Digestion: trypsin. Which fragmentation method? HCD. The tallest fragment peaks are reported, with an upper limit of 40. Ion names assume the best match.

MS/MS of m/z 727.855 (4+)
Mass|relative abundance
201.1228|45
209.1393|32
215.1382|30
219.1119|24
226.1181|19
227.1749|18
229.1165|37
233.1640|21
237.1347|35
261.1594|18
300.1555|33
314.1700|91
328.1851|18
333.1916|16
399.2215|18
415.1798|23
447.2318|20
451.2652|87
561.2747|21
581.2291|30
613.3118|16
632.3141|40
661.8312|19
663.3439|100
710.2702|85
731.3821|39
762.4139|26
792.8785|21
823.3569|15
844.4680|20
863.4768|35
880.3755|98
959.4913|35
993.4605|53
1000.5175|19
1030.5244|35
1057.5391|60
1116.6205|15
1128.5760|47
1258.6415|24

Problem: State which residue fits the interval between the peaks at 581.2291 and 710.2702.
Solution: With a residue mass of 129.0426, glutamate (E) matches the gap of 129.0411.

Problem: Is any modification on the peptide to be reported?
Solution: Nope.

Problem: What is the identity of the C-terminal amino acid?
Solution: R, that is, arginine.

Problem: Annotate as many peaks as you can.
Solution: 201.1228 (int(TV)) | 209.1393 (a2) | 219.1119 (int(FA)) | 233.1640 (int(LF-CO)) | 237.1347 (b2) | 261.1594 (int(LF)) | 300.1555 (int(ELG)) | 451.2652 (y3) | 581.2291 (b5) | 661.8312 (y12++) | 663.3439 (y5) | 710.2702 (b6) | 762.4139 (y6) | 792.8785 (y14++) | 823.3569 (b7) | 880.3755 (b8) | 993.4605 (b9) | 1000.5175 (y8) | 1057.5391 (y9) | 1128.5760 (y10)

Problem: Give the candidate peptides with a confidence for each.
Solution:
1. HVDDNELGLFAIFDGHAGHTVPDYLR, 99%

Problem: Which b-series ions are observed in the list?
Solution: b2, b5, b6, b7, b8 and b9.

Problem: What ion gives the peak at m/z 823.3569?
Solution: The annotation at m/z 823.3569 is b7, which stands for the first 7 residues (HVDDNEL), charge 1+.